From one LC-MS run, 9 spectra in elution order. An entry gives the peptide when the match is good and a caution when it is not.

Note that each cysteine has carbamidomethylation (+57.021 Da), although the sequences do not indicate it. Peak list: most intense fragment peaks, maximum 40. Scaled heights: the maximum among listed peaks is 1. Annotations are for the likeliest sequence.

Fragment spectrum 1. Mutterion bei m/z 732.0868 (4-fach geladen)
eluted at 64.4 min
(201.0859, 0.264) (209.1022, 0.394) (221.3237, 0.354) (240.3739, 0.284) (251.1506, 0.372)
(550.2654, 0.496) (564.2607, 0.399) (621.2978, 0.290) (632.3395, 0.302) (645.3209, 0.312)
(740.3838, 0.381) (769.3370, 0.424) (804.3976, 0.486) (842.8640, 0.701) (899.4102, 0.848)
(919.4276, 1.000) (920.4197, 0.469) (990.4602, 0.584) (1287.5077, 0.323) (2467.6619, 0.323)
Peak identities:
  621.2978 y5
  769.3370 y12++
  842.8640 y13++
  899.4102 y14++
  804.3976 b7
  919.4276 b8
  990.4602 b9
  564.2607 b10++
  209.1022 int. AH
  251.1506 int. HL
Top hit: VRGFTQDDAHLFCRPDQMEMEVSR at M+1, probability 0.90
Matched intensity: 61%
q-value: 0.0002

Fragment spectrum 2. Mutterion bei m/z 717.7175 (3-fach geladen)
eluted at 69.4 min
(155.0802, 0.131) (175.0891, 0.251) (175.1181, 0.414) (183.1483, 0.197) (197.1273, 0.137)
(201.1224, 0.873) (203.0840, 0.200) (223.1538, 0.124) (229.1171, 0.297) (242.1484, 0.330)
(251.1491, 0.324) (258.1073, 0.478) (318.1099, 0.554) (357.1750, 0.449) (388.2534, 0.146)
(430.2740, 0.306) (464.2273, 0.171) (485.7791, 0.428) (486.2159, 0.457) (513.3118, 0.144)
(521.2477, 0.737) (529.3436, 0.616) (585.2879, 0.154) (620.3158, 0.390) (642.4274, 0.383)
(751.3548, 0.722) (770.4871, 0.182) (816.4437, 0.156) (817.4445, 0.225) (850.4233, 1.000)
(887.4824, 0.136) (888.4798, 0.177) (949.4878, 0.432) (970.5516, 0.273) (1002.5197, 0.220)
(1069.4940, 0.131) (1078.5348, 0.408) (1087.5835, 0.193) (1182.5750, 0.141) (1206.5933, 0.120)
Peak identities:
  175.1181 y1
  430.2740 y4
  529.3436 y5
  642.4274 y6
  770.4871 y7
  1206.5933 b12
  888.4798 y16-NH3++
Top hit: AGATGYLLKDSESSQIVAAIR at M+1, probability 0.90
Matched intensity: 17%
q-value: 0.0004

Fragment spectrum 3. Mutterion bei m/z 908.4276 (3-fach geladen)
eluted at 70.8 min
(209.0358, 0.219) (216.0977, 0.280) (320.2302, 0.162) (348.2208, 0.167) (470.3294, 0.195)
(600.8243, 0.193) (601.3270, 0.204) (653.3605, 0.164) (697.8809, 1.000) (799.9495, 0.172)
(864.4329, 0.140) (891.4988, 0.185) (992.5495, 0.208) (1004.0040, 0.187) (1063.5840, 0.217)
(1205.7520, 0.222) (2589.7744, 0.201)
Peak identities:
  891.4988 y9
  992.5495 y10
  1063.5840 y11
  600.8243 y12++
  697.8809 y14++
  601.3270 y12++ iso1
Top hit: IKDCDGMYMVDPPHATGALVAAAYR at M+1, probability 0.60

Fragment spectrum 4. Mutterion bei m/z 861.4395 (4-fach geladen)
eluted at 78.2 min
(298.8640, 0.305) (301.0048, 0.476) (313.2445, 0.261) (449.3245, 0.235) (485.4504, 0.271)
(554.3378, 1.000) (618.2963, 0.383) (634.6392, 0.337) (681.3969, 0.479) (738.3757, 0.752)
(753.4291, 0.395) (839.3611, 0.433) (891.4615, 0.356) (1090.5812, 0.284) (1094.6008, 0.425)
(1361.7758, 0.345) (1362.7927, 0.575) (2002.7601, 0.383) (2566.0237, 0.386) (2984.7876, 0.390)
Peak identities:
  554.3378 y5
  753.4291 y7
  1361.7758 y13
  681.3969 y13++
Top hit: AELQLVEEPPVEGESAGSQEPGIEIVAQPPGKR at M+2, probability 0.50

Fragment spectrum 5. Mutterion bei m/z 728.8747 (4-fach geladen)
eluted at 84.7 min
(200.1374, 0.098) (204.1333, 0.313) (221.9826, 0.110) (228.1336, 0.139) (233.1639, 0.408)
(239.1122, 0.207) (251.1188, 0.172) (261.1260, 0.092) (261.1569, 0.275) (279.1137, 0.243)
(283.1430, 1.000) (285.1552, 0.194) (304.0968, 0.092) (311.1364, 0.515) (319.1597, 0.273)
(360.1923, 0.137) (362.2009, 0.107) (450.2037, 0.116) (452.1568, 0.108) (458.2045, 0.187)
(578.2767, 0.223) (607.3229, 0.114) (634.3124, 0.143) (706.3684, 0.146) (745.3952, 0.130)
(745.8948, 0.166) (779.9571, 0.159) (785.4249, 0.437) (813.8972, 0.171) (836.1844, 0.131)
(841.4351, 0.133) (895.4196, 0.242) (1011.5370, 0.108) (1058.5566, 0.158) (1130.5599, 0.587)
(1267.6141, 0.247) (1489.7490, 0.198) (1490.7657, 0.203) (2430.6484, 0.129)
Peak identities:
  261.1569 y2
  362.2009 y3
  578.2767 y5
  706.3684 y6
  1489.7490 y13
  745.3952 y13++
  1058.5566 y18++
  311.1364 b2
  458.2045 b3
  283.1430 a2
  360.1923 int. PYV
  450.2037 int. NHPT
  745.8948 y13++ iso1
Top hit: FYFLAGPYVLNHPTTIEEIKSETNK at M+1, probability 0.90
Matched intensity: 39%
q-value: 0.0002

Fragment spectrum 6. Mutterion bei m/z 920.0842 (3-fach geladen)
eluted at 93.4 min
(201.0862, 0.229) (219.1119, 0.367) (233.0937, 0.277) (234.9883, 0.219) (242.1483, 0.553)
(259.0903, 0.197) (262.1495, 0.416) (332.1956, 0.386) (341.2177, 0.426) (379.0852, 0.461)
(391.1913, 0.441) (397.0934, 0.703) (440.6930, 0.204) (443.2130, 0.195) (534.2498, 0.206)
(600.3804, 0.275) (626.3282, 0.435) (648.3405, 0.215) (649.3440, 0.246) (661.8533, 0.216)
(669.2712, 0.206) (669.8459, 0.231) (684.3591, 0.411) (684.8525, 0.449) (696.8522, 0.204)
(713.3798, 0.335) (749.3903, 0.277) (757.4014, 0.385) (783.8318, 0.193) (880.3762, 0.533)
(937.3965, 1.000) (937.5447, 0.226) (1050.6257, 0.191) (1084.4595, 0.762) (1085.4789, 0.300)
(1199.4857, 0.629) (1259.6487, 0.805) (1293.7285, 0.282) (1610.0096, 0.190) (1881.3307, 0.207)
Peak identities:
  262.1495 y2
  391.1913 y3
  669.2712 y5
  880.3762 y7
  440.6930 y7++
  937.3965 y8
  1084.4595 y9
  1199.4857 y10
  443.2130 b4
Top hit: LAEEMLADIDKETVDFGPNYDESR at M+1, probability 0.90
Matched intensity: 30%
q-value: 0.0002

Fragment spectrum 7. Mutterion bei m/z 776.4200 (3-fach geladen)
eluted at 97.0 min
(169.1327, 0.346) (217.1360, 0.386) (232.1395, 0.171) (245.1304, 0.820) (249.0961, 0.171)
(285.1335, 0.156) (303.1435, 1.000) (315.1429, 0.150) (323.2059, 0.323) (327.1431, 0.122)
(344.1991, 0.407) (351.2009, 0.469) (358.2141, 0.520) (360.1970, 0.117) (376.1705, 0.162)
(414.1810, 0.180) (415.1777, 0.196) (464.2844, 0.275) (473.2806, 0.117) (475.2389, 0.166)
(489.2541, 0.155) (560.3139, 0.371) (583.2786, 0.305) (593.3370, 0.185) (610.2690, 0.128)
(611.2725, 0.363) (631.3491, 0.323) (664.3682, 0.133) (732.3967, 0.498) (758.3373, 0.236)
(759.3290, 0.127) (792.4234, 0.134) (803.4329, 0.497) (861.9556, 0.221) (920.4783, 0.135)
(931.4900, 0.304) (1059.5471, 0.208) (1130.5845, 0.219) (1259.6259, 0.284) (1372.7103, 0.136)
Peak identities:
  232.1395 y2
  360.1970 y3
  473.2806 y4
  560.3139 y5
  631.3491 y6
  732.3967 y7
  803.4329 y8
  931.4900 y9
  1059.5471 y10
  1130.5845 y11
  1259.6259 y12
  1372.7103 y13
  861.9556 y17++
  245.1304 b2
  358.2141 b3
  217.1360 a2
  351.2009 int. VPGP
  464.2844 int. PGPVI
Top hit: LMIM[Oxidation]VPGPVIEAQQATASLQGR at M+1, probability 0.60; else LMIMVP[Oxidation]GPVIEAQQATASLQGR at M+1, probability 0.25

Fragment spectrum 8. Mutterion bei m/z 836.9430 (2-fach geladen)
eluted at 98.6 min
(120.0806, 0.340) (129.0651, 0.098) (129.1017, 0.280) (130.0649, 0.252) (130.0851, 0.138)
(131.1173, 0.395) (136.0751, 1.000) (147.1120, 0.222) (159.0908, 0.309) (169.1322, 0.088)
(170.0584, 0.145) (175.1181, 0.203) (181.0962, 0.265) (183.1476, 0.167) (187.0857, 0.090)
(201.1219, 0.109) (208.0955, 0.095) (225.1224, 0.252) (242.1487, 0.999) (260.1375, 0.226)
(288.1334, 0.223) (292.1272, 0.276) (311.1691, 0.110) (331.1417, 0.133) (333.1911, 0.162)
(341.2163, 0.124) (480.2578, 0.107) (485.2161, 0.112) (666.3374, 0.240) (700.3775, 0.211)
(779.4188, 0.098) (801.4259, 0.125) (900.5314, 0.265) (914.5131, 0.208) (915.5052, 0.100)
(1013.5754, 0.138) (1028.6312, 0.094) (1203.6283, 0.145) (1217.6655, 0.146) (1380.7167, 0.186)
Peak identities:
  147.1120 y1
  333.1911 y2
  480.2578 y3
  666.3374 y4
  779.4188 y5
  1203.6283 y10
  242.1487 b2
  341.2163 b3
  129.1017 y1-H2O
  130.0851 y1-NH3
  225.1224 b2-NH3
  311.1691 int. PVN
  120.0806 imm. F
  159.0908 imm. W
Top hit: LQVEGGPVNIWFWK, probability 0.99
Matched intensity: 40%
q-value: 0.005

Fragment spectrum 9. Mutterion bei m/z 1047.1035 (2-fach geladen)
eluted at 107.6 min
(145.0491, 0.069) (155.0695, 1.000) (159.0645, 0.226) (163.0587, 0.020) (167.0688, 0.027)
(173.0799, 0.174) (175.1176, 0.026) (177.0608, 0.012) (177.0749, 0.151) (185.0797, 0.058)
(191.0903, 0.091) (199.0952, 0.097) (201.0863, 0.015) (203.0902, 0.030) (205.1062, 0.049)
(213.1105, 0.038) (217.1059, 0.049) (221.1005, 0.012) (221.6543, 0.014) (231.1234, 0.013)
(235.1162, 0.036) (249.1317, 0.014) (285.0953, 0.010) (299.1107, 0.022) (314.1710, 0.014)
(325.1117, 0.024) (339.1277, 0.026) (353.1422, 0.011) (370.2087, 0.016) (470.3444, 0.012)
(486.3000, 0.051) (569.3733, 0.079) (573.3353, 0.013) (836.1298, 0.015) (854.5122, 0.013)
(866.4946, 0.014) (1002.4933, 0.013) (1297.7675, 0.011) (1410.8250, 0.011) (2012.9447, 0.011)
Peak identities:
  175.1176 y1
  569.3733 y5
  854.5122 y8
  201.0863 b2
  314.1710 b3
Top hit: EALIQQLTDLLGLDPALIR at M+1, probability 0.45

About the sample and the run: The sample is from Nitrospira moscoviensis. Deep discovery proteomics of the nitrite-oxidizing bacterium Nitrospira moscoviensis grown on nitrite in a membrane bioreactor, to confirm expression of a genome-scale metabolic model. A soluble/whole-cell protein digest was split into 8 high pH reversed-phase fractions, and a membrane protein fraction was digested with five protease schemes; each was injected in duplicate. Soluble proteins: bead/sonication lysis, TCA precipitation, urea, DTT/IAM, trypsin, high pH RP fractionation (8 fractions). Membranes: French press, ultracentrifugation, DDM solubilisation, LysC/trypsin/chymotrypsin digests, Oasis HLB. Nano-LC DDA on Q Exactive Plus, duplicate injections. Conditions of this sample: run type: fraction series; strain: M-1; genome: NZ_CP011801.1; material: cells; medium: NOB mineral salts medium with nitrite; setting: membrane bioreactor, steady state; extract: soluble protein fraction, high pH reversed-phase fractionated; fraction: high pH fraction 8. The proteins underwent trypsin digestion.